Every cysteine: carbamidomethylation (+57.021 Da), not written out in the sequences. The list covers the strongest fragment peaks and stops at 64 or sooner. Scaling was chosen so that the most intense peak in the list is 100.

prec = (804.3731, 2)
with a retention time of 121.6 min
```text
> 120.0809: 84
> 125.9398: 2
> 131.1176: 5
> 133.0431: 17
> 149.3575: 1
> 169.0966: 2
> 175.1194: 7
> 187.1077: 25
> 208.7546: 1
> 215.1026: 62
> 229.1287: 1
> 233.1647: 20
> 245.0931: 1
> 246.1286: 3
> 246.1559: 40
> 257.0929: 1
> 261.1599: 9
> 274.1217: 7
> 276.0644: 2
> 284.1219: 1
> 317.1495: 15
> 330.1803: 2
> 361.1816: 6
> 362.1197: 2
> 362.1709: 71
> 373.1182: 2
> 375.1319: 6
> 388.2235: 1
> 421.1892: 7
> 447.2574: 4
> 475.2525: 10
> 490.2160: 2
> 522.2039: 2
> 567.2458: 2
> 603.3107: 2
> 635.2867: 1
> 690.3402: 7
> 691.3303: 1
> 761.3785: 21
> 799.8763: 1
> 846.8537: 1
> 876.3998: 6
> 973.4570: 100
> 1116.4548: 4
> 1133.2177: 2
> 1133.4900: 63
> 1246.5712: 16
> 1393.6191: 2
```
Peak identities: imm. F 120.08, imm. C(cam) 133.04, y1 175.12, a2 187.11, b2 215.10, y2-NH3 229.13, internal-FI-CO 233.16, internal-IC-CO 246.13, y2 246.16, internal-FI 261.16, internal-IC 274.12, internal-PDA 284.12, y3 361.18, b3 362.17, internal-CPD 373.12, internal-FIC 421.19, a4 447.26, b4 475.25, y10^2+ 567.25, y5 603.31, b5 635.29, y6 690.34, y7 761.38, y8 876.40, y9 973.46, y10-NH3 1116.45, y10 1133.49, y11 1246.57, y12 1393.62
Best hit: DVFICPDASLEDAR
Reliability: 99%
Mods: only the fixed ones | Elemental formula: C68H106N18O25S | Calculated monoisotopic mass: 1606.7297 Da | Mass error: +1.2 ppm | Matched intensity: 92% | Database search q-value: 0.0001 | Organism: Taeniopygia guttata | Order taken from the database: D1-V2, L10-E11

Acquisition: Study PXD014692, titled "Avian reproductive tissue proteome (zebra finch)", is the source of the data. Sampled organism(s): Taeniopygia guttata. Sample details: run type: fraction series; extract: RIPA buffer protein extract, SDS-PAGE in-gel tryptic digest. Cleaved with trypsin. MS instrument: Q Exactive | fragmentation: HCD.